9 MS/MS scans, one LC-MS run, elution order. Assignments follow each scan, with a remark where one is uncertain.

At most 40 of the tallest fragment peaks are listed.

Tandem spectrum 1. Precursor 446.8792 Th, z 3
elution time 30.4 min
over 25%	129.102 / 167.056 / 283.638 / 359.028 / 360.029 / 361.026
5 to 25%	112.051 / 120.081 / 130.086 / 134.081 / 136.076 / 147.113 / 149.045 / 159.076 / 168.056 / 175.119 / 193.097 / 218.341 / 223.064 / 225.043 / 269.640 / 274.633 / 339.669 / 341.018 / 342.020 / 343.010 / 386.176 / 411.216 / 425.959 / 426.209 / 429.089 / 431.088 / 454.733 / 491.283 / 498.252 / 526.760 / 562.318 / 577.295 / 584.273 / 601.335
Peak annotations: y1 +K at 147.113; y5 at 491.283; y6 +A at 562.318; y1-18 at 129.102; y1-17 at 130.086
Suggested sequence: KMDE[Carbamidomethyl]TDASSAVK 15%; else KMDETD[Carbamidomethyl]ASSAVK 10%; else KMD[Carbamidomethyl]ETDASSAVK 10%; else something else 65%
Neutral mass: 1337.616 Da

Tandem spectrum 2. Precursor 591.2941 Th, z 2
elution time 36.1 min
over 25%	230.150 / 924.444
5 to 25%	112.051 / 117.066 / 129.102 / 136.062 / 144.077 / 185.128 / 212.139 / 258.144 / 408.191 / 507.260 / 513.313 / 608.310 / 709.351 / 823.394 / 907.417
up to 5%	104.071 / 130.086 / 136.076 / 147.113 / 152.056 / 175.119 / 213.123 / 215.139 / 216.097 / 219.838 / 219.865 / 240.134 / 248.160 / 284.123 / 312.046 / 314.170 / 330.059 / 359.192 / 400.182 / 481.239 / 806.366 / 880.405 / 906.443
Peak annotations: y1 +K at 147.113; y2 +T at 248.160; y3 +C[Carbamidomethyl] at 408.191; y4 +V at 507.260; y5 +T at 608.310; y6 +T at 709.351; y7 +N at 823.394; y8 +T at 924.444; b2 +[Carbamidomethyl]-SI at 258.144; b3 +T at 359.192; y1-18 at 129.102; y1-17 at 130.086; y7-17 at 806.366; y8-18 at 906.443; y8-17 at 907.417; b2-18 at 240.134; a1 at 117.066; a2 at 230.150; internal-IT at 215.139; internal-TN at 216.097
Suggested sequence: [Carbamidomethyl]-SITNTTVC[Carbamidomethyl]TK 45%; else something else 55%
Neutral mass: 1180.574 Da

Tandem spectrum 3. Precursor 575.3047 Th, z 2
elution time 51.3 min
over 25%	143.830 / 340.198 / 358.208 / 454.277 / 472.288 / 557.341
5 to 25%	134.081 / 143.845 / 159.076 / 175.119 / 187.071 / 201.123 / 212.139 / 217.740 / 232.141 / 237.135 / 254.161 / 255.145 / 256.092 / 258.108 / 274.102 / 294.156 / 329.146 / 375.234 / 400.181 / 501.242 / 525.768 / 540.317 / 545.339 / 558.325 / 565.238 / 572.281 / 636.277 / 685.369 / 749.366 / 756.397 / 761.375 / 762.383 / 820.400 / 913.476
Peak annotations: y1 +R at 175.119; y2 +G at 232.141; y5 +GPD at 501.242; y8 +IE[Carbamidomethyl]I at 913.476; y9(2+) +H at 525.768; b2 +VH at 237.135
Suggested sequence: VHIE[Carbamidomethyl]IGPDGR 25%; else VHIEIGPD[Carbamidomethyl]GR 10%; else something else 65%
Neutral mass: 1148.595 Da

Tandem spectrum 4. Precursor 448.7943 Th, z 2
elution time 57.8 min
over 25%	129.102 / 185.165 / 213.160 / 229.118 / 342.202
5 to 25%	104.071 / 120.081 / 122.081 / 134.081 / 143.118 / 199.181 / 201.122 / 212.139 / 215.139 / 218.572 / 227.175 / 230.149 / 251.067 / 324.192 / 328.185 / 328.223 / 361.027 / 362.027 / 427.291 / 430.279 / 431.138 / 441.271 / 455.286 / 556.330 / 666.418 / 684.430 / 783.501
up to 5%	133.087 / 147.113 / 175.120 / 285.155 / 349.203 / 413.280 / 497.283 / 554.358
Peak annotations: none made
Suggested sequence: unassigned
Neutral mass: 895.574 Da

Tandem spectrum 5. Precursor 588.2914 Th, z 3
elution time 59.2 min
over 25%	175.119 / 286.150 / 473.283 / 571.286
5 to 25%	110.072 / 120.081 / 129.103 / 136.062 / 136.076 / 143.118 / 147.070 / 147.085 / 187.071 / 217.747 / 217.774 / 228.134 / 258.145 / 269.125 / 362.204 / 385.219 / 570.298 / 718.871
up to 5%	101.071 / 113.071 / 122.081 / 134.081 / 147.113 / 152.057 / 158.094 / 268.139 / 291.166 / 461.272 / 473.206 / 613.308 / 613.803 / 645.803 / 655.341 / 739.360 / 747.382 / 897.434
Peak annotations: y1 +K at 147.113; y3 +SG at 291.166; y4 +A at 362.204; y5 +V at 461.272; y7 +DY at 739.360; y9 +GT at 897.434; b6 at 655.341; y1-18 at 129.103; a1 at 143.118; imm Q at 101.071; imm Y at 136.076
Suggested sequence: [Carbamidomethyl]-LPSAQTPNGTDYVASGK 40%; else something else 60%
Neutral mass: 1761.852 Da

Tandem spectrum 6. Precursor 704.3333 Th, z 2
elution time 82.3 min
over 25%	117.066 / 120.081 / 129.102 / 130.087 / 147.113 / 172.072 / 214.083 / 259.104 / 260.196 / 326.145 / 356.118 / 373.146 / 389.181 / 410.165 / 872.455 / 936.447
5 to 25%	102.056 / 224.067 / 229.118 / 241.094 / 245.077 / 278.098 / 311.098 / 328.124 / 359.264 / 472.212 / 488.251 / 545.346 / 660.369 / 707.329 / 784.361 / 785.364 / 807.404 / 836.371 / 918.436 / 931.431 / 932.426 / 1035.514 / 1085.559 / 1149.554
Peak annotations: y1 +K at 147.113; y2 +L at 260.196; y3 +V at 359.264; y4 +W at 545.346; y5 +D at 660.369; y6 +M[Oxidation] at 807.404; y7 +E at 936.447; y8 +V at 1035.514; y9 +N at 1149.554; b2 +[Carbamidomethyl]-SN at 259.104; b3 +N at 373.146; b4 +V at 472.212; y1-18 at 129.102; y1-17 at 130.087; y7-64 at 872.455; y7-18 at 918.436; y9-64 at 1085.559; b2-18 at 241.094; b3-17 at 356.118; a1 at 117.066; internal-VE at 229.118; imm E at 102.056
Suggested sequence: [Carbamidomethyl]-SNNVEM[Oxidation]DWVLK 70%; else something else 30%
Neutral mass: 1406.652 Da

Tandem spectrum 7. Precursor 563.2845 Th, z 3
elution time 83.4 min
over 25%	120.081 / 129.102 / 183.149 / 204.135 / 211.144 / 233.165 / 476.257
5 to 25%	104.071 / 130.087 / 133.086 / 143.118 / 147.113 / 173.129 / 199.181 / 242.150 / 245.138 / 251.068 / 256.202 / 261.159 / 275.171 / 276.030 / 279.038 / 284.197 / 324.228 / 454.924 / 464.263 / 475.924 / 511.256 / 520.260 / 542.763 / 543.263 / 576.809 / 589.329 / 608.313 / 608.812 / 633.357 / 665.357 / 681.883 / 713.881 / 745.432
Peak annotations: none made
Suggested sequence: unidentified
Neutral mass: 1686.832 Da

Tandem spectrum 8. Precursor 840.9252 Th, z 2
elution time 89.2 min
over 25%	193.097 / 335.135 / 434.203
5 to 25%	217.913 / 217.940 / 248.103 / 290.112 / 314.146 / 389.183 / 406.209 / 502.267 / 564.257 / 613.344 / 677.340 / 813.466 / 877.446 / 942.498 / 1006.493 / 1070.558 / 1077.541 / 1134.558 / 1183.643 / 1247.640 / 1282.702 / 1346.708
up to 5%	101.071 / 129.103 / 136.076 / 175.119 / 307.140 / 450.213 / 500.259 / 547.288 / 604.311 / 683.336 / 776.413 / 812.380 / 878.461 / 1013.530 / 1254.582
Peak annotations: y1 +R at 175.119; y3 +QM[Oxidation] at 450.213; y4 +N at 564.257; y5 +L at 677.340; y6 +V at 776.413; y7 +T at 877.446; y8 +E at 1006.493; y9 +A at 1077.541; y10 +G at 1134.558; y11 +L at 1247.640; y12 +V at 1346.708; b2 +[Carbamidomethyl]-YN at 335.135; b3 +V at 434.203; b4 +L at 547.288; b5 +G at 604.311; y4-64 at 500.259; y5-64 at 613.344; y8-64 at 942.498; y10-64 at 1070.558; y11-64 at 1183.643; a1 at 193.097; a2 at 307.140; a3 at 406.209; imm Q at 101.071; imm Y at 136.076
Suggested sequence: [Carbamidomethyl]-YNVLGAETVLNQM[Oxidation]R 75%; else something else 25%
Neutral mass: 1679.836 Da

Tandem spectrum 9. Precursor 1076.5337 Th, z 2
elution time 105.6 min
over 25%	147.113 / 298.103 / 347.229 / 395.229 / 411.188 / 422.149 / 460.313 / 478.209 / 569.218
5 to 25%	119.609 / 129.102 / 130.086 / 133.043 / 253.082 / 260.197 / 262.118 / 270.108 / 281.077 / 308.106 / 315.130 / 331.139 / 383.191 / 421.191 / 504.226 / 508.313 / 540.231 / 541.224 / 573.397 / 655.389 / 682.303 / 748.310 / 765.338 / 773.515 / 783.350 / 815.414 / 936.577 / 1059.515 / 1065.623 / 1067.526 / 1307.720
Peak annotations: y1 +K at 147.113; y2 +I at 260.197; y3 +S at 347.229; y4 +L at 460.313; y5 +L at 573.397; y7 +SL at 773.515; y8 +Y at 936.577; y9 +E at 1065.623; y11 +NQ at 1307.720; b2 +QE[Carbamidomethyl] at 315.130; y1-18 at 129.102; y1-17 at 130.086; b2-17 at 298.103; b3-17 at 411.188; b4-17 at 540.231; p-18(2+) at 1067.526; imm C(cam) at 133.043
Suggested sequence: QE[Carbamidomethyl]IEC[Carbamidomethyl]QNQEYSLLLSIK 70%; else something else 30%
Neutral mass: 2151.053 Da

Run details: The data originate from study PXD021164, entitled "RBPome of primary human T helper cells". Taxon: Homo sapiens. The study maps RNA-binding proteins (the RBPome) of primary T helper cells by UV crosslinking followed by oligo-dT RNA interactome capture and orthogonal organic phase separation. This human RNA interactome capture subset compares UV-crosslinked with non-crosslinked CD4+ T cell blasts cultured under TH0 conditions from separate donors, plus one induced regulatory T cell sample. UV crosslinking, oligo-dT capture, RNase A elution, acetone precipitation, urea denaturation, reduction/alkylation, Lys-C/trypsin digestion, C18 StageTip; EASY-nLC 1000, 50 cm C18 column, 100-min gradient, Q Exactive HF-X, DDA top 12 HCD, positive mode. The sample: material: CD4+ T helper cells (TH0 culture); treatment: UV crosslinking; extract: oligo-dT RNA interactome capture eluate, RNase treated. Proteins were subjected to digestion with trypsin. The peptide ions were fragmented by HCD.